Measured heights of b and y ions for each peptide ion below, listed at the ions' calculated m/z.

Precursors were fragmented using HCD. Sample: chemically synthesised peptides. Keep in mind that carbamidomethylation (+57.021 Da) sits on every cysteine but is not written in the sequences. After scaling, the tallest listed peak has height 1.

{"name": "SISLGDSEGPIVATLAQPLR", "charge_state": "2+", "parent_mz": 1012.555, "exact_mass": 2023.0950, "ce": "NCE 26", "Mz": [175.119,201.123,288.155,288.203,385.256,401.239,458.261,513.314,573.288,584.352,660.320,697.436,789.362,798.483,812.439,846.384,868.981,869.520,912.497,943.437,968.589,1056.521,1155.589,1178.726,1226.626,1235.747,1327.674,1364.790,1440.758,1451.822,1566.849,1623.870,1639.854,1736.954,1823.986], "ab": [0.11,0.21,0.25,0.02,0.82,0.05,0.03,0.28,0.10,0.35,0.07,0.18,0.10,0.35,0.05,0.07,0.14,0.93,0.15,0.03,0.42,0.07,0.10,0.67,0.06,1.00,0.03,0.28,0.04,0.24,0.15,0.35,0.03,0.04,0.04], "ion": ["y1","b2","b3","y2","y3","b4","b5","y4","b6","y5","b7","y6","b8","y7","y16²⁺","b9","y17²⁺","y8","y18²⁺","b10","y9","b11","b12","y11","b13","y12","b14","y13","b15","y14","y15","y16","b17","y17","y18"]}

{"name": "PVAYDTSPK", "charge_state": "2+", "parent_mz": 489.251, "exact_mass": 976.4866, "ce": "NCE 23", "Mz": [147.113,197.128,244.166,268.166,391.190,432.245,546.256,547.272,710.336,781.373,880.441], "ab": [0.07,0.49,0.09,0.13,0.07,0.15,0.17,0.09,0.15,1.00,0.15], "ion": ["y1","b2","y2","b3","y7²⁺","y4","b5","y5","y6","y7","y8"]}

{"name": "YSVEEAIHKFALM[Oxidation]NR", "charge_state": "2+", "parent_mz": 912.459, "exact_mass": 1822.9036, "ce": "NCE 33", "Mz": [175.119,251.103,289.162,350.171,436.197,479.214,516.774,549.281,573.316,608.256,608.835,620.318,673.356,679.293,737.877,767.387,768.382,787.411,792.377,830.927,895.482,929.436,1032.541,1057.531,1145.625,1204.600,1216.662,1275.637,1345.704,1535.756], "ab": [0.18,0.34,0.08,0.05,0.09,0.13,0.22,0.11,0.13,0.10,0.17,0.24,0.19,0.30,0.18,0.66,0.28,0.22,0.08,0.15,0.66,0.21,1.00,0.26,0.50,0.10,0.16,0.10,0.10,0.06], "ion": ["y1","b2","y2","b3","y3","b4","y8²⁺","y4","y9²⁺","b5","y10²⁺","y5","y11²⁺","b6","y12²⁺","y6","b13²⁺","y13²⁺","b7","y14²⁺","y7","b8","y8","b9","y9","b10","y10","b11","y11","b13"]}

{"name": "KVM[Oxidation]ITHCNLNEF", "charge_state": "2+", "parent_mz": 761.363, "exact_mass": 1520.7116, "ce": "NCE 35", "Mz": [166.086,228.171,295.129,363.702,375.206,409.172,443.717,488.290,500.739,557.281,589.338,614.302,678.824,726.397,886.427,933.388,1000.470,1113.554], "ab": [0.33,0.15,0.04,0.11,0.12,0.05,0.32,0.10,1.00,0.29,0.07,0.24,0.09,0.22,0.07,0.05,0.10,0.06], "ion": ["y1","b2","y2","b6²⁺","b3","y3","b7²⁺","b4","b8²⁺","b9²⁺","b5","b10²⁺","b11²⁺","b6","b7","y7","b8","b9"]}

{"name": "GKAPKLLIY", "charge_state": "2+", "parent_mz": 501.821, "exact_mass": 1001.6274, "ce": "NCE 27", "Mz": [182.081,186.124,257.161,295.165,298.200,354.214,354.742,373.744,408.249,409.263,411.284,473.310,482.309,521.333,595.393,649.428,708.477,746.481,817.518,821.561], "ab": [0.92,1.00,0.42,0.33,0.03,0.04,0.28,0.02,0.01,0.01,0.53,0.04,0.03,0.01,0.11,0.03,0.44,0.44,0.40,0.42], "ion": ["y1","b2","b3","y2","b6²⁺","b4","b7²⁺","y6²⁺","y3","y7²⁺","b8²⁺","y8²⁺","b5","y4","b6","y5","b7","y6","y7","b8"]}

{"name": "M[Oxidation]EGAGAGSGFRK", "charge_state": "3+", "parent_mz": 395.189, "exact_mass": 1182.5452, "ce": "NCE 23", "Mz": [147.113,225.645,254.156,277.085,297.672,303.214,326.182,334.107,361.701,390.212,405.144,425.730,450.282,454.241,462.165,507.304,518.762,533.202,590.224,594.336,651.357,722.394,779.416,850.453], "ab": [0.02,0.01,0.06,0.12,0.14,0.01,0.27,0.03,0.28,0.56,0.02,0.14,0.04,1.00,0.06,0.19,0.27,0.02,0.02,0.08,0.16,0.02,0.04,0.01], "ion": ["y1","y3²⁺","y4²⁺","b2","y5²⁺","y2","y6²⁺","b3","y7²⁺","y8²⁺","b4","y9²⁺","y3","y10²⁺","b5","y4","y11²⁺","b6","b7","y5","y6","y7","y8","y9"]}

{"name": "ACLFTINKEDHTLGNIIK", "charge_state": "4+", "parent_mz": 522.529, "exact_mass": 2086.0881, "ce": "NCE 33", "Mz": [147.113,187.144,232.075,260.197,345.159,373.281,448.272,461.253,487.324,498.947,505.785,532.630,539.273,544.345,570.306,581.653,619.347,634.354,672.691,691.375,747.917,758.477,798.441,857.914,871.975,895.536,1010.563,1139.605,1381.743], "ab": [0.73,0.34,0.96,0.29,0.17,0.05,0.09,0.06,0.04,0.08,0.09,0.24,0.05,0.38,0.14,0.37,0.37,0.27,0.19,0.57,0.44,0.23,1.00,0.11,0.45,0.12,0.11,0.12,0.04], "ion": ["y1","y3²⁺","b2","y2","b3","y3","y8²⁺","y12³⁺","y4","y13³⁺","y9²⁺","y14³⁺","b9²⁺","y5","y10²⁺","y15³⁺","y16³⁺","y11²⁺","y17³⁺","y12²⁺","y13²⁺","y7","y14²⁺","b15²⁺","y15²⁺","y8","y9","y10","y12"]}

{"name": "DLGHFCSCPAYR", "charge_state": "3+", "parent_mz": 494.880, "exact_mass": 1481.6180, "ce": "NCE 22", "Mz": [175.119,229.118,253.640,333.655,338.182,365.652,409.169,423.199,506.272,570.267,627.761,666.303,684.303,730.298,753.335,817.330,913.365,977.360,1060.434], "ab": [0.02,0.06,0.26,0.03,0.03,0.05,0.08,0.01,1.00,0.02,0.31,0.05,0.01,0.08,0.03,0.12,0.01,0.07,0.02], "ion": ["y1","b2","y4²⁺","y5²⁺","y2","b6²⁺","b7²⁺","b4","y4","b5","y10²⁺","y5","y11²⁺","b6","y6","b7","y7","b8","y8"]}

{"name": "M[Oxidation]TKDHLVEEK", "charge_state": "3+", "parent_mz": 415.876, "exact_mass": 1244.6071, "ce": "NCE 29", "Mz": [147.113,276.155,309.179,315.139,371.681,377.708,405.198,421.215,435.222,485.737,492.212,499.269,504.266,549.793,617.350,629.271,754.409,869.436], "ab": [0.77,0.62,0.07,0.12,0.21,0.15,0.39,0.07,0.28,0.05,0.12,0.37,1.00,0.20,0.43,0.42,0.18,0.07], "ion": ["y1","y2","y5²⁺","b5²⁺","b6²⁺","y6²⁺","y3","b7²⁺","y7²⁺","b8²⁺","b4","y8²⁺","y4","y9²⁺","y5","b5","y6","y7"]}

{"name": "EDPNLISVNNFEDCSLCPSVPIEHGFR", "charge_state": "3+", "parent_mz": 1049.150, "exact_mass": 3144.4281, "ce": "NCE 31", "Mz": [175.119,245.077,379.209,428.227,456.173,516.268,569.257,569.804,645.310,649.819,682.341,758.394,855.447,954.516,1041.548,1138.600,1232.555,1298.631], "ab": [0.11,0.07,0.15,0.14,0.11,0.17,0.29,0.07,0.12,0.05,0.16,0.04,1.00,0.06,0.17,0.65,0.06,0.21], "ion": ["y1","b2","y3","y7²⁺","b4","y4","b5","y10²⁺","y5","y11²⁺","b6","y6","y7","y8","y9","y10","y21²⁺","y11"]}

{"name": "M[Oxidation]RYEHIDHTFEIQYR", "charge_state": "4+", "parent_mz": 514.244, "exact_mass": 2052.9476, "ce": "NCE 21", "Mz": [290.166,338.182,367.158,400.514,449.536,466.241,492.551,530.245,549.743,572.931,579.325,600.267,604.788,661.330,673.801,708.367,738.322,794.864,855.436], "ab": [0.12,0.22,0.15,0.12,0.30,0.68,1.00,0.27,0.34,0.12,0.45,0.30,0.12,0.21,0.11,0.67,0.80,0.10,0.08], "ion": ["y4²⁺","y2","b5²⁺","b9³⁺","b10³⁺","y3","b11³⁺","b12³⁺","b8²⁺","b13³⁺","y4","b9²⁺","y9²⁺","y10²⁺","b10²⁺","y5","b11²⁺","b12²⁺","y6"]}

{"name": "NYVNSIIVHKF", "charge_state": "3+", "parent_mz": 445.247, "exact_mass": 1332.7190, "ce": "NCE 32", "Mz": [166.086,278.114,294.181,322.200,377.182,422.258,431.240,479.279,530.309,643.393,756.477,843.509], "ab": [0.85,0.19,0.81,0.19,0.23,0.13,1.00,0.12,0.65,0.74,0.19,0.28], "ion": ["y1","b2","y2","y5²⁺","b3","y7²⁺","y3","y8²⁺","y4","y5","y6","y7"]}

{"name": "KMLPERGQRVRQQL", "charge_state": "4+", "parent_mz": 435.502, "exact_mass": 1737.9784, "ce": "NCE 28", "Mz": [132.102,260.143,373.227,380.895,388.219,399.229,406.726,451.263,456.260,492.789,493.949,493.955,536.635,537.635,570.839,599.322,643.389,683.887], "ab": [0.01,0.01,0.01,0.03,0.01,0.01,0.01,0.01,0.10,0.01,0.30,0.30,0.01,1.00,0.01,0.01,0.01,0.01], "ion": ["y1","b2","b3","y9³⁺","y3","b10³⁺","b7²⁺","b11³⁺","y11³⁺","y8²⁺","b12³⁺","y12³⁺","b13³⁺","y13³⁺","y9²⁺","b5","y5","y11²⁺"]}